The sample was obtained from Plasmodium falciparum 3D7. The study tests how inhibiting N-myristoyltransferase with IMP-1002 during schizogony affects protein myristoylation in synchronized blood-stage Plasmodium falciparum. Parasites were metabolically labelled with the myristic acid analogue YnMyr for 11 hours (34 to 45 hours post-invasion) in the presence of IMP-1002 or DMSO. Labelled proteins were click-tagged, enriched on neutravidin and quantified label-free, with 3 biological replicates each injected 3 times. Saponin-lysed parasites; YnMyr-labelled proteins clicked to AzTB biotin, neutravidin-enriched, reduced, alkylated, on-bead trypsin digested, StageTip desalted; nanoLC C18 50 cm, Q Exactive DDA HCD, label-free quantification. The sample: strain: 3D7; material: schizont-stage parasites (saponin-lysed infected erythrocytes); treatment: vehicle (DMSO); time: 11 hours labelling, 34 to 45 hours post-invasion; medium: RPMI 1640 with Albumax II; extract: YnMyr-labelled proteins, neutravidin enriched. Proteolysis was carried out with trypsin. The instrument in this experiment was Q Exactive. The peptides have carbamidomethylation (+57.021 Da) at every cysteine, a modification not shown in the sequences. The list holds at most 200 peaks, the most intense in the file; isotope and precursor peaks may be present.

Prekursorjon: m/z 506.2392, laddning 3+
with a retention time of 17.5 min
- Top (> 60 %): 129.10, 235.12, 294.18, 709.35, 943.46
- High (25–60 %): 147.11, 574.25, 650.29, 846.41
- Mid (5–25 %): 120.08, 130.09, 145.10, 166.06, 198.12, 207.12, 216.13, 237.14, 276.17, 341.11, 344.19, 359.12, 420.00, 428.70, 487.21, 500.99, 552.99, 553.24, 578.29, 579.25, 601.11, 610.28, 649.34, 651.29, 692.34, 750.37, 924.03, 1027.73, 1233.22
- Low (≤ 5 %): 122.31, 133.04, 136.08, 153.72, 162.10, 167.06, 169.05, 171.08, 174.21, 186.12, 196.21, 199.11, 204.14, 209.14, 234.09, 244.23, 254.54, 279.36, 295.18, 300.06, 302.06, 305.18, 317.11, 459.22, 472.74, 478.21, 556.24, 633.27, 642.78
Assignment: SKQDDPHVSNDFK [99%]
Mods: none | Formula: C64H97N19O24 | Monoisotopic mass: 1515.6954 Da | Precursor error: +0.3 ppm | Share of listed intensity explained: 78% | Bonds covered: 9 of 12 | Protein: Major facilitator superfamily-related transporter, putative (PF3D7_0614300, C6KSY4) | Location: 313-325 | Measured neutral mass: 1515.696 Da | Order not shown by the fragments: S1-K2, S9-D11
Annotated peaks: 147.11 y1 | 294.18 y2 | 610.28 y5 | 709.35 y6 | 846.41 y7 | 943.46 y8 | 651.29 y11(2+) | 216.13 b2 | 344.19 b3 | 459.22 b4 | 574.25 b5 | 129.10 y1-H2O | 130.09 y1-NH3 | 276.17 y2-H2O | 642.78 y11-NH3(2+) | 198.12 b2-H2O | 199.11 b2-NH3 | 556.24 b5-H2O | 207.12 int(PH-CO) | 209.14 int(HV-CO) | 235.12 int(PH) | 237.14 int(HV) | 317.11 int(SND) | 359.12 int(QDD) | 487.21 int(KQDD) | 650.29 int(PHVSND) | 120.08 F immonium | 295.18 y2 isotope